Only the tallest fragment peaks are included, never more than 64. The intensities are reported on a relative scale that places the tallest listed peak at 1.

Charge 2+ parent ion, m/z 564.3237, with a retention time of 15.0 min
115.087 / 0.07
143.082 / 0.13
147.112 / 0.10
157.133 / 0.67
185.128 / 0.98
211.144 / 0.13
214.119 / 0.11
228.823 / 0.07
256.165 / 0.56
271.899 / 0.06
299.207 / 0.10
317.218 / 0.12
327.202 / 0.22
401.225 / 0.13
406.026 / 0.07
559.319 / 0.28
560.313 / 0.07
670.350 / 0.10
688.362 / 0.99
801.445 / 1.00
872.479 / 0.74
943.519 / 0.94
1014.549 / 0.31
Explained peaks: 147.112 is y1 | 317.218 is y3 | 559.319 is y5 | 688.362 is y6 | 801.445 is y7 | 401.225 is y7(2+) | 872.479 is y8 | 943.519 is y9 | 1014.549 is y10 | 185.128 is b2 | 256.165 is b3 | 327.202 is b4 | 299.207 is y3-H2O | 670.350 is y6-H2O | 157.133 is a2 | 115.087 is internal AA-CO | 143.082 is internal AA | 214.119 is internal AAA
Best hit: LAAAIENQGLK [confident]
Molecular formula: C49H86N14O16 | Intensity explained: 95% | Bond coverage: 8 of 10 | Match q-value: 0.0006 | Species: Eubacterium maltosivorans | Measured neutral mass: 1126.633 Da | Order not shown by the fragments: N7-Q8, G9-L10

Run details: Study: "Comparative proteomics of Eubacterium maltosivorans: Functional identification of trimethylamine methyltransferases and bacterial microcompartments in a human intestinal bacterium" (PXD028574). The sample was obtained from Eubacterium maltosivorans. Recorded for this sample: material: cells; medium: basal medium with 2.5 g/L peptone and 2.5 g/L yeast extract; treatment: carnitine; dose: 20 mM; time: late exponential phase. Digestion of the proteins employed trypsin. Which instrument and fragmentation? Orbitrap Exploris 480 and HCD.